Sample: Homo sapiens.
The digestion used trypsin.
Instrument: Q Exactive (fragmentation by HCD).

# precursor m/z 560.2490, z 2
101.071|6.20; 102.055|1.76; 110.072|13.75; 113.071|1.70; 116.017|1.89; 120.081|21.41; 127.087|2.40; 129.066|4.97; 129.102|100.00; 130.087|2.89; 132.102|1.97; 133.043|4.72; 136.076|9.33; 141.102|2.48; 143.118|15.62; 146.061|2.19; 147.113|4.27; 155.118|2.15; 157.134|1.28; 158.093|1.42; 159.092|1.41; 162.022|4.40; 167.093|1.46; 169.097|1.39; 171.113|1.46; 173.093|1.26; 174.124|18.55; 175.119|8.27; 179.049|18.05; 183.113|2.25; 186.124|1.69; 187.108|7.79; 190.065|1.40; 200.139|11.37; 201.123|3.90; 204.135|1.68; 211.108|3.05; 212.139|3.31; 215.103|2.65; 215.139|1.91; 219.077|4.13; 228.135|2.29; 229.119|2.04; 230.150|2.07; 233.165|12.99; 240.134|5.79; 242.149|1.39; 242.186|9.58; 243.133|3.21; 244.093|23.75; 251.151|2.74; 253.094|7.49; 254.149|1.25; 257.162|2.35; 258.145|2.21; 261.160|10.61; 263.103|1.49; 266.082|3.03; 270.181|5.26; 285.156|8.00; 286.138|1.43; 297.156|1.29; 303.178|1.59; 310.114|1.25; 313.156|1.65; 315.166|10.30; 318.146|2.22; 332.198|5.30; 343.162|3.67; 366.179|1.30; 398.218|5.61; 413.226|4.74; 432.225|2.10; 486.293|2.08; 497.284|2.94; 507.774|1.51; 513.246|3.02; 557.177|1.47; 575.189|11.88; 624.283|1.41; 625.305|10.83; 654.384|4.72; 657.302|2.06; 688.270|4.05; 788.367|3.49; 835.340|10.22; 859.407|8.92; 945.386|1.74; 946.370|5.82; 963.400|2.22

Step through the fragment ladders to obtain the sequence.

The precursor at m/z 560.2490 with charge 2+ has a neutral mass of 1118.483 Da.

y ions in order from the C-terminus, measured from water plus a proton (19.018):
y1 179.049: +160.031 = C(+57.02)
y2 266.082: +87.033 = S
y? 575.189: +309.107 = residues left unassigned
y? 688.270: +113.081 = L/I
y? 835.340: +147.070 = F
y? 963.400: +128.060 = Q
What remains between the final y ion and the whole peptide (MH+)? 156.09 = V with the terminal +57.02

b-ion ladder, read starting at the N-terminus, from a single proton (1.007):
b2 285.156: +284.149 = perhaps Q + R (order unknown)
b3 432.225: +147.069 = F

The steps fix (+57.02)-VQFL<309.107>SC(+57.02), where a mass stands for residues that they leave open. I and L are not distinguished.

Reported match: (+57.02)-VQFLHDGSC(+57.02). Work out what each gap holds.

309.107: HDG, 309.107 by calculation
The peptide's calculated mass is 1118.481 Da.

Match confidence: 0.90
Identified fragments: 101.071 (imm Q), 110.072 (imm H), 120.081 (imm F), 129.102 (a_1), 133.043 (imm C(cam)), 179.049 (y_1), 257.162 (a_2), 266.082 (y_2), 285.156 (b_2), 310.114 (internal HDG), 366.179 (internal LHD), 398.218 (internal FLH), 432.225 (b_3), 513.246 (internal FLHD), 557.177 (y_5-H2O), 575.189 (y_5), 688.270 (y_6), 835.340 (y_7), 945.386 (y_8-H2O), 946.370 (y_8-NH3), 963.400 (y_8)